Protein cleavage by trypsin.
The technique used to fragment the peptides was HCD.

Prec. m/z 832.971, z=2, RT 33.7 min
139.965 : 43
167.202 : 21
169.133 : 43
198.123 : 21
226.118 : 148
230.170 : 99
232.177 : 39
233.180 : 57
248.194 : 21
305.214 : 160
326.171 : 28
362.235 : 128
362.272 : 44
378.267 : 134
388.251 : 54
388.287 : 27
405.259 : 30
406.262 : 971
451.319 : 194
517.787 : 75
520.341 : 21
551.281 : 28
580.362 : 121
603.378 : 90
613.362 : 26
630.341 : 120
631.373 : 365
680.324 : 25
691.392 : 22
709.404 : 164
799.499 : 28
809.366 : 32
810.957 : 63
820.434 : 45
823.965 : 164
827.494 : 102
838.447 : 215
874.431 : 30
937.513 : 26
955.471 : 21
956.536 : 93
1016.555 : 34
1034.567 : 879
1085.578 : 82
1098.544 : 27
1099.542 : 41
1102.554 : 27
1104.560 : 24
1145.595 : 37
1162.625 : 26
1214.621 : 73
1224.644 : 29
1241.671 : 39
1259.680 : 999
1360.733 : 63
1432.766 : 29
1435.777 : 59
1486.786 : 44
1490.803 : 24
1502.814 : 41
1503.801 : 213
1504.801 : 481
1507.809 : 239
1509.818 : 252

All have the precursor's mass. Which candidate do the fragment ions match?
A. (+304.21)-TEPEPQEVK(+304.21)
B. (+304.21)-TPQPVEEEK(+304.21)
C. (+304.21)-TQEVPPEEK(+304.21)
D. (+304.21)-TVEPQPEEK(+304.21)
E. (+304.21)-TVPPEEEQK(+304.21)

(B)
Matched b and y ions per candidate: 5 for A, 16 for B, 9 for C, 9 for D and 5 for E.

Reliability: 0.99
Fragment matches: y1 +K(+304.21) at 451.319; y2 +E at 580.362; y3 +E at 709.404; y4 +E at 838.447; y5 +V at 937.513; y6 +P at 1034.567; y6^2+ at 517.787; y7 +Q at 1162.625; y8 +P at 1259.680; y8^2+ at 630.341; b1 +(+304.21)-T at 406.262; b3 +PQ at 631.373; b5 +PV at 827.494; b6 +E at 956.536; b7 +E at 1085.578; b8 +E at 1214.621; y3-H2O at 691.392; y4-H2O at 820.434; y6-H2O at 1016.555; y7-NH3 at 1145.595; y8-H2O at 1241.671; b3-H2O at 613.362; a1 at 378.267; a3 at 603.378; a5 at 799.499; precursor-H2O^2+ at 823.965; int(PQ-CO) at 198.123; int(PQ) at 226.118; int(PVE) at 326.171; int(PQPVE) at 551.281; int(PQPVEE) at 680.324; tag ion at 305.214